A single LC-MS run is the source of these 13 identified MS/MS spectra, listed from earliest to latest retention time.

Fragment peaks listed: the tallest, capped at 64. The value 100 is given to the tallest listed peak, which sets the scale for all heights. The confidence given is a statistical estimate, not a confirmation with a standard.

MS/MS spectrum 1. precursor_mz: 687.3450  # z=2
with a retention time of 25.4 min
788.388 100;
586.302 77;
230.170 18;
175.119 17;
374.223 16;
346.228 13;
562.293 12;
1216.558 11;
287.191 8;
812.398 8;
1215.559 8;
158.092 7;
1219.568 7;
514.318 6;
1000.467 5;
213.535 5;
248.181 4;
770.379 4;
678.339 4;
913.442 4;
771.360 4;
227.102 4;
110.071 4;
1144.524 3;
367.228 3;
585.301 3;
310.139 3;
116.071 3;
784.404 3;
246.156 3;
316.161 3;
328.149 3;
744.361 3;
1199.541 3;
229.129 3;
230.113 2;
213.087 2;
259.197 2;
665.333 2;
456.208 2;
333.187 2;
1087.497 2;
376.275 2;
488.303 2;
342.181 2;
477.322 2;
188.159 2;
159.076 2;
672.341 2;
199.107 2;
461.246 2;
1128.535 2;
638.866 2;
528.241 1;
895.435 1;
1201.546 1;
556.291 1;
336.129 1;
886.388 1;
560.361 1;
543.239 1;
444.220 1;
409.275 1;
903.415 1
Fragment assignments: 788.388 y7, 586.302 b4, 230.170 whole tag, 175.119 y1, 374.223 b2, 346.228 a2, 562.293 y5, 287.191 b1, 812.398 b6, 158.092 y1-NH3, 1000.467 y9, 770.379 y7-H2O, 678.339 prec-H2O++, 913.442 b7, 771.360 y7-NH3, 227.102 int. PE, 310.139 int. PDP, 784.404 a6, 246.156 y2, 316.161 y3-NH3, 328.149 int. PET, 229.129 y2-NH3, 230.113 int. TQ, 213.087 int. PD, 259.197 a1, 456.208 int. PETQ, 333.187 y3, 1087.497 y10, 159.076 int. SA, 199.107 int. PE-CO, 461.246 y4, 1128.535 b9, 895.435 b7-H2O, 886.388 y8-NH3, 543.239 int. PETQS, 444.220 y4-NH3, 903.415 y8
Candidates:
- [TMT6plex]-GSPDPETQSAR	0.99
Precursor mass error: -2.3 ppm

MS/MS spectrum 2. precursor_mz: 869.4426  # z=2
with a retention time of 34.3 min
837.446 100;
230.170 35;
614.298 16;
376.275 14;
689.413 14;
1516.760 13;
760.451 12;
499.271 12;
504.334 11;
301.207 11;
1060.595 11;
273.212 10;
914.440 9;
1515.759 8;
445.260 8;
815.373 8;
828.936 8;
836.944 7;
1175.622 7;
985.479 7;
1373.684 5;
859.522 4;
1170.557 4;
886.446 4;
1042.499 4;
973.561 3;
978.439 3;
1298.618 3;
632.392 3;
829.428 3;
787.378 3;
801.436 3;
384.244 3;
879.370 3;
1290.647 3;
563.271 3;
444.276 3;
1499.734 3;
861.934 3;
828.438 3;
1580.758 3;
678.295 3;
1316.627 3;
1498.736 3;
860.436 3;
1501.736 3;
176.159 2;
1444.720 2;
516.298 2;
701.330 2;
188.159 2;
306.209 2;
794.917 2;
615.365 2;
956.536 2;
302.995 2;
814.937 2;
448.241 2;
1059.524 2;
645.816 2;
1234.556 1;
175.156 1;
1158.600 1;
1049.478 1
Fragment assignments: 837.446 prec-CH4SO++, 230.170 whole tag, 614.298 b4-CH4SO, 376.275 y1, 689.413 y4, 760.451 y5, 499.271 b3-CH4SO, 504.334 y2, 301.207 b1, 1060.595 y8, 273.212 a1, 914.440 b7-CH4SO, 815.373 b6-CH4SO, 1175.622 y9, 985.479 b8-CH4SO, 1373.684 y11-CH4SO, 859.522 y6, 1170.557 b10-CH4SO, 1042.499 b9-CH4SO, 973.561 y7, 978.439 b7, 1298.618 b11-CH4SO, 632.392 y3, 384.244 b2-CH4SO, 879.370 b6, 1290.647 y10, 563.271 b3, 678.295 b4, 860.436 prec-H2O++, 701.330 b5-CH4SO, 615.365 y3-NH3, 956.536 y7-NH3, 448.241 b2, 1234.556 b10, 1158.600 y9-NH3, 1049.478 b8
Candidates:
- [TMT6plex]-AM[Oxidation]DDSNVAGQQK[TMT6plex]	0.99
Precursor mass error: -3.6 ppm

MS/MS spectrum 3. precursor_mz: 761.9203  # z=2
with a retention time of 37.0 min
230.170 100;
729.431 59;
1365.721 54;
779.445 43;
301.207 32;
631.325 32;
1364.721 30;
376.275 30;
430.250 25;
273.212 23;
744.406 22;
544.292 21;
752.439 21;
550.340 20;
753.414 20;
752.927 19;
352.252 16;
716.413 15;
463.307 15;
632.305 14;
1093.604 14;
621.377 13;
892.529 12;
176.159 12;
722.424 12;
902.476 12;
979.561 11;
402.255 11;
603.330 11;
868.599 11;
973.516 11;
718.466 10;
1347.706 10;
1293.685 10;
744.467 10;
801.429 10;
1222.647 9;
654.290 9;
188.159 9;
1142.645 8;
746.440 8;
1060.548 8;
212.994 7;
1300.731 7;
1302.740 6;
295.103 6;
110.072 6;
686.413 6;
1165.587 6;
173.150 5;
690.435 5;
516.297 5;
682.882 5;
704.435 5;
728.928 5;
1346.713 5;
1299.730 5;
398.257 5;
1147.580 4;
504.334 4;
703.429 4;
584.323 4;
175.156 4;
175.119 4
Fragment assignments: 230.170 whole tag, 779.445 y6, 301.207 b1, 631.325 b4, 376.275 y1, 430.250 b2, 273.212 a1, 744.406 b5, 544.292 b3, 550.340 y3, 753.414 prec-NH3++, 752.927 prec-H2O++, 716.413 a5, 463.307 y2, 1093.604 y9, 621.377 y4, 892.529 y7, 722.424 y5, 902.476 b7, 979.561 y8, 402.255 a2, 603.330 a4, 973.516 b8, 801.429 b6, 1222.647 y10, 1060.548 b9, 516.297 a3, 1147.580 b10
Candidates:
- [TMT6plex]-AENSIGTASSK[TMT6plex]	0.99
Precursor mass error: -9.4 ppm

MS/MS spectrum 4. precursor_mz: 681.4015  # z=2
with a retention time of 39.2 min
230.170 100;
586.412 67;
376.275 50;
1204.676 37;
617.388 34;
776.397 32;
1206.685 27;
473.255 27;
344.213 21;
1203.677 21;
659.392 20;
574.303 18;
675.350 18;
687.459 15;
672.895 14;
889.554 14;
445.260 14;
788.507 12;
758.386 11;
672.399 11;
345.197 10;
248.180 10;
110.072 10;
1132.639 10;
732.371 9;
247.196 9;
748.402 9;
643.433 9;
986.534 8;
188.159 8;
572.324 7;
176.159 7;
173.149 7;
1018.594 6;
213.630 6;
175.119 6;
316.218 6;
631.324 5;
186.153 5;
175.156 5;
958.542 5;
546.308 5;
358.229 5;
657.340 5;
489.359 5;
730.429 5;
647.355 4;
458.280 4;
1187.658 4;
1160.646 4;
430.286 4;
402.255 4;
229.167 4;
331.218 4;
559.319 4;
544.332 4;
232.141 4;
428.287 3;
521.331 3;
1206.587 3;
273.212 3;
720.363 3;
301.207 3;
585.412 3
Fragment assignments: 230.170 whole tag, 586.412 y3, 376.275 y1, 776.397 b5, 473.255 b2, 344.213 b1, 574.303 b3, 675.350 b4, 687.459 y4, 672.895 prec-NH3++, 889.554 y6, 445.260 a2, 788.507 y5, 758.386 b5-H2O, 672.399 prec-H2O++, 748.402 a5, 986.534 b7, 1018.594 y7, 316.218 a1, 958.542 a7, 546.308 a3, 657.340 b4-H2O, 489.359 y2, 647.355 a4
Candidates:
- [TMT6plex]-NETTTPLK[TMT6plex]	0.99
Precursor mass error: -6.1 ppm

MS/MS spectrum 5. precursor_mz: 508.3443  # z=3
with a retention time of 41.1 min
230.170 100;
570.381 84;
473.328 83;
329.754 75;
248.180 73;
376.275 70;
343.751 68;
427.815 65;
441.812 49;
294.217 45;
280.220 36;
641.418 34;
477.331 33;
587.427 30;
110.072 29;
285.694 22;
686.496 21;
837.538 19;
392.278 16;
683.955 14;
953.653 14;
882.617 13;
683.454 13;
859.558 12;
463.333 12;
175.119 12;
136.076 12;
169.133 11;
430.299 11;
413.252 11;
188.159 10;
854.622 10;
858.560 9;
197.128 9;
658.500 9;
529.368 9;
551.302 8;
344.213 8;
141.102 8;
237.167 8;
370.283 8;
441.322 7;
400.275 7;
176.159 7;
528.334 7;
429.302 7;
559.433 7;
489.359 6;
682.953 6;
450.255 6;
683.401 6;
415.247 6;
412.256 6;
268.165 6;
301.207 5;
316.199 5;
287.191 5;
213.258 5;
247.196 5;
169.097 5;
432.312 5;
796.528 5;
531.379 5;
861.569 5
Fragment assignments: 230.170 whole tag, 570.381 y3, 473.328 y2, 376.275 y1, 343.751 b2++, 441.812 b4++, 294.217 b1++, 641.418 y4, 477.331 b5++, 587.427 b1, 285.694 y3++, 686.496 b2, 837.538 y6, 392.278 b3++, 953.653 b5, 882.617 b4, 169.133 int. VP-CO, 854.622 a4, 197.128 int. VP, 658.500 a2, 141.102 int. AP-CO, 237.167 y2++, 559.433 a1, 268.165 int. PVA, 169.097 int. AP
Candidates:
- [TMT6plex]-K[TMT6plex]VPVAPPK[TMT6plex]	0.99
Precursor mass error: -6.9 ppm

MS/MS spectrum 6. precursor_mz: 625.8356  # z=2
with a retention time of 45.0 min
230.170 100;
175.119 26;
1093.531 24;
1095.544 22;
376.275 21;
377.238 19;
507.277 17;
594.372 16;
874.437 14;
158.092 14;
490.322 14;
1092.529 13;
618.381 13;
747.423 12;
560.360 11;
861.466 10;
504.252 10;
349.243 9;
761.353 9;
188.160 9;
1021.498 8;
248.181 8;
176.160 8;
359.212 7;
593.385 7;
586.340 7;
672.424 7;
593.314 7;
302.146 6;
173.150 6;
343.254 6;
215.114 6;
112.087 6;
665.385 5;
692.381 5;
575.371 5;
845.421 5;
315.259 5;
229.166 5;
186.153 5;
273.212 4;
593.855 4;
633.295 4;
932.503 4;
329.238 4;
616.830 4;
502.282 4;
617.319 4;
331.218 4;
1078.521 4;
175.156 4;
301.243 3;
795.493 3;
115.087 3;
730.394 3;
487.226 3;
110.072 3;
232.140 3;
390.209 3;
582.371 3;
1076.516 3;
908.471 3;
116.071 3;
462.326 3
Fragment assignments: 230.170 whole tag, 175.119 y1, 377.238 b1, 874.437 y8, 158.092 y1-NH3, 490.322 b2, 618.381 b3, 747.423 b4, 861.466 b5, 504.252 y5, 349.243 a1, 761.353 y7, 302.146 y3-NH3, 215.114 y2-NH3, 112.087 imm. R-NH3, 633.295 y6, 932.503 b6, 616.830 prec-H2O++, 617.319 prec-NH3++, 730.394 b4-NH3, 487.226 y5-NH3, 232.140 y2, 390.209 y4, 462.326 a2
Candidates:
- [TMT6plex]-FLQENASGR	0.99
Precursor mass error: -4.1 ppm

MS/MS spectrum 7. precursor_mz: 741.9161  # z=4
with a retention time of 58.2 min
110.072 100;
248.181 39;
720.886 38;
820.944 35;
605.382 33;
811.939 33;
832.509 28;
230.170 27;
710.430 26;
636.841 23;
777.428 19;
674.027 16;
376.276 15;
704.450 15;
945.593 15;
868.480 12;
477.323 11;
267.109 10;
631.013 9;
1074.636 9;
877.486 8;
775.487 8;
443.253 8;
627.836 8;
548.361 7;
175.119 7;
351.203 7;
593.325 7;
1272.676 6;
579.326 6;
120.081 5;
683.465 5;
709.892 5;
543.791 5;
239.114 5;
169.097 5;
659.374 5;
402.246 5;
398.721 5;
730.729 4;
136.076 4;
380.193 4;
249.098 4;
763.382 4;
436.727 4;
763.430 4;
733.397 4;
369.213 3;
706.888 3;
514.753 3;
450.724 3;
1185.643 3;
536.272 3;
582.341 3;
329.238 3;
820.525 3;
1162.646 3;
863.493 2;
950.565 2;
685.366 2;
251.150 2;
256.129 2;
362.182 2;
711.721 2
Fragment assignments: 110.072 imm. H, 720.886 b12++, 820.944 b14++, 605.382 y4, 811.939 b14-H2O++, 832.509 y7, 230.170 whole tag, 636.841 b10++, 777.428 b13++, 674.027 b17+++, 376.276 y1, 704.450 y5, 945.593 y8, 868.480 b6-NH3, 477.323 y2, 267.109 int. HE, 631.013 b16+++, 1074.636 y9, 877.486 b15++, 775.487 y6, 443.253 b6++, 627.836 b10-H2O++, 548.361 y3, 593.325 b9++, 1272.676 b10, 543.791 b8++, 239.114 int. HE-CO, 169.097 int. PA, 730.729 b19+++, 380.193 int. IHE, 249.098 int. HE-H2O, 369.213 int. SPAI, 1185.643 b9, 685.366 b11++, 251.150 int. IH, 256.129 int. SPA, 362.182 int. IHE-H2O, 711.721 b18+++
Candidates:
- [TMT6plex]-SVRPTDSNVSPAISIHEIGAVGATK[TMT6plex]	0.99
Precursor mass error: -3.1 ppm

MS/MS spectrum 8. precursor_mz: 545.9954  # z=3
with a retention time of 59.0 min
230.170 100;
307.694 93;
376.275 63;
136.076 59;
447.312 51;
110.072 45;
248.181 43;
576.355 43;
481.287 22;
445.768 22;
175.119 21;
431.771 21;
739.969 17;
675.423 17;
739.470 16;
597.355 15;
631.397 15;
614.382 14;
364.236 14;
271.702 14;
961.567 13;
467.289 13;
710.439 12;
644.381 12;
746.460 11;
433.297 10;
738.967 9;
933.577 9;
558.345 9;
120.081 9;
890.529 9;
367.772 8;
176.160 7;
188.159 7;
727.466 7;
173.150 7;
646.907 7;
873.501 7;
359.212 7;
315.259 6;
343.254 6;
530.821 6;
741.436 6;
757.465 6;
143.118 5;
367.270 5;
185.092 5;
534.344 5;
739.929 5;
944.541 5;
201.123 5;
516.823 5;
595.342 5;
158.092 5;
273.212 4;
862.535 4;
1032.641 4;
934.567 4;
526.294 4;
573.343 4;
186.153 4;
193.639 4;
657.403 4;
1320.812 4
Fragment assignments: 230.170 whole tag, 307.694 b3++, 376.275 y1, 136.076 imm. Y, 447.312 y2, 576.355 y3, 481.287 b6++, 445.768 b5++, 675.423 y4, 597.355 b3-NH3, 614.382 b3, 364.236 b4++, 961.567 b6, 710.439 b4-NH3, 746.460 y5, 933.577 a6, 558.345 y3-H2O, 890.529 b5, 727.466 b4, 873.501 b5-NH3, 530.821 b7++, 944.541 b6-NH3, 595.342 b8++, 862.535 a5, 193.639 b1++
Candidates:
- [TMT6plex]-RLDLYAVEAK[TMT6plex]	0.99
Precursor mass error: -7.2 ppm

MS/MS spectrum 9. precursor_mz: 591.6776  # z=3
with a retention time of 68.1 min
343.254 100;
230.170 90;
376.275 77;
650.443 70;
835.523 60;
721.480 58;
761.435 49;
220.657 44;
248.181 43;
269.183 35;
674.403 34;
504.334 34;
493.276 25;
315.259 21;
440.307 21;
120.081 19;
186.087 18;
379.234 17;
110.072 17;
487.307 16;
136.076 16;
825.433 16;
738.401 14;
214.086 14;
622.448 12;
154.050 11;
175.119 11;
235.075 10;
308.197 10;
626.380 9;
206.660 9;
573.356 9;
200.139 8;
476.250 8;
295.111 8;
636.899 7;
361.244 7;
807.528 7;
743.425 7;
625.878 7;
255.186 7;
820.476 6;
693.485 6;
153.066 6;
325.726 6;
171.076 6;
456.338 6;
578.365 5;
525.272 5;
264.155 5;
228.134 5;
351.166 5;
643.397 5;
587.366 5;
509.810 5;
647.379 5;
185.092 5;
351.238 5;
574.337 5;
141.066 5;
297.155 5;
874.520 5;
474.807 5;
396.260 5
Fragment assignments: 343.254 b1, 230.170 whole tag, 376.275 y1, 650.443 b4, 835.523 b6, 721.480 b5, 761.435 y5-CH4SO, 674.403 y4-CH4SO, 504.334 y2, 493.276 int. PPLAN, 315.259 a1, 440.307 b2, 186.087 int. AN, 379.234 int. PPLA, 487.307 y2-NH3, 825.433 y5, 738.401 y4, 622.448 a4, 235.075 int. SM[Oxidation], 308.197 int. PPL, 573.356 y3-H2O, 200.139 int. NL-CO, 807.528 a6, 693.485 a5, 228.134 int. NL, 574.337 y3-NH3, 874.520 y6-CH4SO
Candidates:
- [TMT6plex]-LPPLANLSM[Oxidation]SQK[TMT6plex]	0.99
Precursor mass error: -9.1 ppm

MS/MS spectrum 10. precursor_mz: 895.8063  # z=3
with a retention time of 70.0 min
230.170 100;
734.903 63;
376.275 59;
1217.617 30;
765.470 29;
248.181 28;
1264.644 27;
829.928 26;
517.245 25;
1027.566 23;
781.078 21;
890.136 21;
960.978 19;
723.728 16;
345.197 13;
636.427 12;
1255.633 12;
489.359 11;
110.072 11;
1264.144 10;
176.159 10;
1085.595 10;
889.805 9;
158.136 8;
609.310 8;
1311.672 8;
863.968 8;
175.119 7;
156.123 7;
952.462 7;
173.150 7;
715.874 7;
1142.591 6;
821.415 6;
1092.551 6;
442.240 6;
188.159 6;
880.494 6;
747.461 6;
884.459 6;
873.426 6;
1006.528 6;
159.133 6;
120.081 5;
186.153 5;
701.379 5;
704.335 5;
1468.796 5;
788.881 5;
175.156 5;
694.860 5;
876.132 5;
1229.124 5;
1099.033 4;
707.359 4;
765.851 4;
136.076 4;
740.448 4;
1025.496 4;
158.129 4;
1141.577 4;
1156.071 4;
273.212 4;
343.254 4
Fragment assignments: 230.170 whole tag, 734.903 y10++, 376.275 y1, 1217.617 b7, 765.470 y4, 829.928 b11++, 517.245 b3, 1027.566 y6, 781.078 y16+++, 890.136 prec-NH3+++, 960.978 b13++, 723.728 y14+++, 345.197 b1, 636.427 y3, 489.359 y2, 889.805 prec-H2O+++, 609.310 b7++, 952.462 b13-NH3++, 715.874 b9++, 1142.591 y7, 821.415 b11-NH3++, 442.240 int. DGRI, 880.494 y5, 747.461 y4-H2O, 120.081 imm. F, 701.379 int. DK[TMT6plex]NN, 1468.796 y10, 1099.033 b15++, 707.359 b9-NH3++, 1025.496 b14++
Candidates:
- [TMT6plex]-DGDK[TMT6plex]NNDGRIDFDEFLK[TMT6plex]	0.99
Precursor mass error: -1.6 ppm

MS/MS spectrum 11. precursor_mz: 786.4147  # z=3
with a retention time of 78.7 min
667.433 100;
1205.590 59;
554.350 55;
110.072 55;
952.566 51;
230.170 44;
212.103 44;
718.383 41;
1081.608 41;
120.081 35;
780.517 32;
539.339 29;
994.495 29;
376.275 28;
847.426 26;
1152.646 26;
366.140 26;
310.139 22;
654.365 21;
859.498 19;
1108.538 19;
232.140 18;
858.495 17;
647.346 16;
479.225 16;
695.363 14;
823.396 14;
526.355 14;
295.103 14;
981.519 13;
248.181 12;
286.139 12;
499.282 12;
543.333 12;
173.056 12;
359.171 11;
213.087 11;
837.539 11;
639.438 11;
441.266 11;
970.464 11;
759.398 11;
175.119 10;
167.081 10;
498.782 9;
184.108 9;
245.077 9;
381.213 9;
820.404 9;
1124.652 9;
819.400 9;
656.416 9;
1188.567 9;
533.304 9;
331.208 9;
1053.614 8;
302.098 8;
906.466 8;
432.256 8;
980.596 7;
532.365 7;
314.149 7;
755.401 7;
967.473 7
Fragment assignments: 667.433 b5, 1205.590 y11, 554.350 b4, 952.566 b8, 230.170 whole tag, 212.103 int. PN, 718.383 y7, 1081.608 b9, 120.081 imm. F, 780.517 b6, 994.495 y9, 847.426 y8, 1152.646 b10, 1108.538 y10, 232.140 y2, 647.346 y6, 526.355 a4, 286.139 int. LGD, 173.056 int. GD, 359.171 int. PNF, 837.539 b7, 639.438 a5, 441.266 b3, 175.119 y1, 184.108 int. PN-CO, 245.077 int. DE, 1124.652 a10, 1188.567 y11-NH3, 533.304 y5, 331.208 y3, 1053.614 a9, 302.098 int. GDE, 432.256 y4
Candidates:
- [TMT6plex]-PGGLLLGDEAPNFEANTTVGR	0.99
Precursor mass error: -0.1 ppm

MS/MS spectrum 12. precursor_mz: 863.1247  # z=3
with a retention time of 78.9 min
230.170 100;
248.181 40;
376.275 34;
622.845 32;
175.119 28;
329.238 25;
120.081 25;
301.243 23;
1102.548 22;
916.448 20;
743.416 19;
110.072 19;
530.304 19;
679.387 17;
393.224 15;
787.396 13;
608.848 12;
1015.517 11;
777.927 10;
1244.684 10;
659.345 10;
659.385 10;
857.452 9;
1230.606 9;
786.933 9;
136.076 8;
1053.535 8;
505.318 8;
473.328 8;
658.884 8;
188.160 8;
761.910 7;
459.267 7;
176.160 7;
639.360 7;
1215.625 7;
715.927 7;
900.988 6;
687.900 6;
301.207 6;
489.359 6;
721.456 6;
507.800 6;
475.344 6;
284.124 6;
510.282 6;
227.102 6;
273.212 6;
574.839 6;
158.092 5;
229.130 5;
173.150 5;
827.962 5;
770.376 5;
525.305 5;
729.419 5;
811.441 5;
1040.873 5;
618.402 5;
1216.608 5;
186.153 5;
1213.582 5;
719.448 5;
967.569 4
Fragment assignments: 230.170 whole tag, 622.845 b9++, 175.119 y1, 120.081 imm. F, 1102.548 y11, 916.448 y9, 743.416 b11++, 530.304 y6, 679.387 b10++, 1015.517 y10, 777.927 b12-H2O++, 1244.684 b9, 659.345 y7, 857.452 prec-NH3+++, 1230.606 y12, 786.933 b12++, 459.267 y5, 900.988 b14++, 301.207 b1, 721.456 b5-NH3, 507.800 b7++, 273.212 a1, 158.092 y1-NH3, 229.130 y2-NH3, 770.376 y8-NH3, 1213.582 y12-NH3
Candidates:
- [TMT6plex]-ALRPAFETELQSVEQEAGGVAR	0.99
Precursor mass error: -3.2 ppm

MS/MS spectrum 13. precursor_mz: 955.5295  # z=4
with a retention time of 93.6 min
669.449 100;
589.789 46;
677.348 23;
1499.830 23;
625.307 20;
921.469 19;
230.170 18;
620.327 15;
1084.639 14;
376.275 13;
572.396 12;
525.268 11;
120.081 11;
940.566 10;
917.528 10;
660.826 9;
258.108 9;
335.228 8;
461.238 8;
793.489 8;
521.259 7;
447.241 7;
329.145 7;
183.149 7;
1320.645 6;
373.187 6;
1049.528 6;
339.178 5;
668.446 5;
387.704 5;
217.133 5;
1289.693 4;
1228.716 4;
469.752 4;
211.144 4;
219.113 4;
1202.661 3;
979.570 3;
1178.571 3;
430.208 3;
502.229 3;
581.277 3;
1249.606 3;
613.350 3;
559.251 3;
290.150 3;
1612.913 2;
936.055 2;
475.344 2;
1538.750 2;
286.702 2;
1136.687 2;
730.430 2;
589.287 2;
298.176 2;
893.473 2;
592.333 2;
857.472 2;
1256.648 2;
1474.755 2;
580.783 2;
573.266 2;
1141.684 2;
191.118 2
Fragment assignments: 669.449 y4, 677.348 b5, 921.469 b7, 230.170 whole tag, 620.327 b4, 1084.639 y16++, 376.275 y1, 572.396 y3, 120.081 imm. F, 258.108 int. QE, 335.228 y4++, 793.489 y10++, 521.259 b3, 329.145 int. QEA, 183.149 int. LP-CO, 1320.645 b11, 373.187 int. PFQ, 1049.528 b8, 1228.716 y9, 211.144 int. LP, 219.113 int. AF, 979.570 y14++, 1178.571 b9, 430.208 int. GPFQ, 502.229 int. PFQE, 1249.606 b10, 613.350 b5-CH4SO, 290.150 int. AAF, 936.055 y13++, 475.344 y2, 1538.750 b13, 286.702 y3++, 298.176 int. PIS, 893.473 a7, 592.333 a4, 857.472 b7-CH4SO, 1256.648 b11-CH4SO, 1474.755 b13-CH4SO, 573.266 int. PFQEA, 191.118 int. AF-CO
Candidates:
- [TMT6plex]-GSM[Oxidation]VGPFQEAAFALPISGLDK[TMT6plex]PVFTDPPVK[TMT6plex]	0.99
Precursor mass error: -1.3 ppm

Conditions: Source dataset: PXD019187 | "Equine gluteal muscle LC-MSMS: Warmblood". The sample under study is from Equus caballus. Sample conditions: strain: Warmblood; material: gluteus medius muscle; mixed groups: myofibrillar myopathy and control horses in one TMT10 set; extract: RIPA buffer protein extract, tryptic peptides. Digestion: trypsin. The data come from Q Exactive HF.